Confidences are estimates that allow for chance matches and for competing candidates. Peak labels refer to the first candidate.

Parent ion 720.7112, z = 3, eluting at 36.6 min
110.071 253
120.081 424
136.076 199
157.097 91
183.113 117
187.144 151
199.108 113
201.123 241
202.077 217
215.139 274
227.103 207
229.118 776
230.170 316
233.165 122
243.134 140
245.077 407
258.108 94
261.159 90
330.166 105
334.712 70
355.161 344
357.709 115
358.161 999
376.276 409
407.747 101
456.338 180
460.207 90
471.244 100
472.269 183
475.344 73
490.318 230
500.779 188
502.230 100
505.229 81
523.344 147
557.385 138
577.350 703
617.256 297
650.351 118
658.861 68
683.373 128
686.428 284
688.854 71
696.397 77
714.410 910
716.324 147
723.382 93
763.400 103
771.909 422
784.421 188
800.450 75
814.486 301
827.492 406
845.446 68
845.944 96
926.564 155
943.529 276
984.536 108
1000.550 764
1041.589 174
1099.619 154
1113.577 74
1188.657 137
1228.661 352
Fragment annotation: y1 at 376.276; y2 at 490.318; y3 at 577.350; y4 at 714.410; y4^2 at 357.709; y5 at 827.492; y6 at 926.564; y7 at 1041.589; y8 at 1188.657; y9^2 at 658.861; y10^2 at 723.382; y11^2 at 771.909; y12^2 at 845.446; b2 at 229.118; b3 at 358.161; b4 at 471.244; y4-18 at 696.397; y9-17^2 at 650.351; y11-17^2 at 763.400; a2 at 201.123; a3 at 330.166; int PE-28 at 199.108; int EL-28 at 215.139; int PE at 227.103; int LF-28 at 233.165; int EL at 243.134; int DE at 245.077; int EQ at 258.108; int LF at 261.159; int PEQ at 355.161; int FPEQ at 502.230; int DELF at 505.229; int PEQFD at 617.256; int PEQFDV at 716.324; H immonium at 110.071; F immonium at 120.081; tag ion at 230.170; y12^2 M+1 at 845.944
Candidates:
- IDELFPEQFDVIHSNK[TMT6plex] (secure, 99%)
Monoisotopic mass: 2159.1102 Da
Mass error: +0.7 ppm
Matched intensity: 68%
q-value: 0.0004
Stretches of unproven order: I1-D2

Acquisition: This sample is of Chryseobacterium sp. P567 origin. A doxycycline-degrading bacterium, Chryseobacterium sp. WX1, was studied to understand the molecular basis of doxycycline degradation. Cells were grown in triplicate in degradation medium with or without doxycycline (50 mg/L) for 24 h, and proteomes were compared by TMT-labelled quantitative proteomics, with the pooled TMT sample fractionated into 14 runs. Protease: trypsin. Precursors were fragmented using HCD; instrument: Orbitrap Exploris 480.